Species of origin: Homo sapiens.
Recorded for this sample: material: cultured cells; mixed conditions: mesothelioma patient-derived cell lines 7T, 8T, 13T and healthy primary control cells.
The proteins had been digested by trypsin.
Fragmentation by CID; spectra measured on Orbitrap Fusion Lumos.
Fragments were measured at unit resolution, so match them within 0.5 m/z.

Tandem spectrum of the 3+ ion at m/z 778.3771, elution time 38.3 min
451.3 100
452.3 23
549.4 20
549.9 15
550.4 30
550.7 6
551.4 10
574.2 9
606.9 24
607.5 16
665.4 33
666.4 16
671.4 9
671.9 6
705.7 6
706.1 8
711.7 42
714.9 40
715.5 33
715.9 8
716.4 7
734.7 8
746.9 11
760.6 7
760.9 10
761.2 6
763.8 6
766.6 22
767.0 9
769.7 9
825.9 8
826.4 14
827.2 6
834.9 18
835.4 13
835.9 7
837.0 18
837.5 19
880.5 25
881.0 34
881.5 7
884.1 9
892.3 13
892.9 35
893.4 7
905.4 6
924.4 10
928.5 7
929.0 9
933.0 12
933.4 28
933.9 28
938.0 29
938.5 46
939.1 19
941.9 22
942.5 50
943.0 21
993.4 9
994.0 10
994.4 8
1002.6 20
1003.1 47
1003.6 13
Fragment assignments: {"451.3": "y1 +K(tmtpro)", "550.4": "y2 +V", "665.4": "y3 +D", "714.9": "y7^2+", "837.0": "y9^2+ +ED", "880.5": "y10^2+ +S", "938.0": "y11^2+ +D", "1002.6": "y12^2+ +E", "711.7": "y13^3+ +Q", "574.2": "b5", "905.4": "b8 +SED", "834.9": "b12^2+", "892.3": "b13^2+ +D", "941.9": "b14^2+ +V", "825.9": "b12-H2O^2+", "452.3": "y1 iso1", "666.4": "y3 iso1"}
Potential peptides:
  NSQEDSEDSEDK(tmtpro)DVK(tmtpro) (confidence 99%)
Modifications: a TMTpro tag on K12 and a TMTpro tag on K15
Chemical formula: C82[13C]14H155N21[15N]4O41
Calculated mass: 2332.1163 Da
Precursor error: -2.9 ppm
Explained intensity: 38%
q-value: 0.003
Source protein: Nuclear ubiquitous casein and cyclin-dependent kinase substrate 1 (NUCKS1, Q9H1E3)
Protein positions: 53-67
Order not fixed by the main ion series: N1-S2, E7-D8, S9-K12